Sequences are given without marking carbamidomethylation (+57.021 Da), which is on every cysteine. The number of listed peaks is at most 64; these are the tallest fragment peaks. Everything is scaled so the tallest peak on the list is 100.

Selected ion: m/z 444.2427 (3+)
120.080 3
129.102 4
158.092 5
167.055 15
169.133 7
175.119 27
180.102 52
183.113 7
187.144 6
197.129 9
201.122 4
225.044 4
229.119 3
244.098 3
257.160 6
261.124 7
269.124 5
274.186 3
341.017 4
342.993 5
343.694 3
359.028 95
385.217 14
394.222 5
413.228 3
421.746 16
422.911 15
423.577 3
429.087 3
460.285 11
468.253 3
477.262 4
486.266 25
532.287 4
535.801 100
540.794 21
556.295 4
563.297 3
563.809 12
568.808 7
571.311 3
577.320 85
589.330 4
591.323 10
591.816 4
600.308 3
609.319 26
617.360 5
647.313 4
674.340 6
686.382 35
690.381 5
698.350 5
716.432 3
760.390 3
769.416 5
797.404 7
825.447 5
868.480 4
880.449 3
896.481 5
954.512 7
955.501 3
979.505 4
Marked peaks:
m/z 175.119: y_1 +R
m/z 274.186: y_2 +V
m/z 460.285: y_4 +SV
m/z 589.330: y_5 +E
m/z 686.382: y_6 +P
m/z 343.694: y_6²⁺
m/z 421.746: y_7²⁺ +R
m/z 486.266: y_8²⁺ +E
m/z 535.801: y_9²⁺ +V
m/z 609.319: y_10²⁺ +M[+15.9949]
m/z 261.124: b_2 +LM[+15.9949]
m/z 158.092: y_1-NH3
m/z 257.160: y_2-NH3
m/z 413.228: y_7-NH3²⁺
m/z 477.262: y_8-H2O²⁺
m/z 577.320: y_10-CH4SO²⁺
m/z 600.308: y_10-H2O²⁺
m/z 197.129: b_2-CH4SO
m/z 422.911: precursor-CH4SO³⁺
m/z 385.217: int(VER)
Shortlist: {"LM[+15.9949]VERPESVVR": 0.99}
Elemental formula: C56H99N17O18S
Error: -0.9 ppm
Bond coverage: 9 of 10
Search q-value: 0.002
Neutral mass: 1329.706 Da
Order not shown by the fragments: S8-V9

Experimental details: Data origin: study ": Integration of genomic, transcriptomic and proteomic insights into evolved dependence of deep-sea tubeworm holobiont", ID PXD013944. Sample details: organism: Paraescarpia echinospica with endosymbiont; material: trophosome; setting: deep-sea cold seep. Protein cleavage by trypsin. MS/MS acquired on LTQ Orbitrap.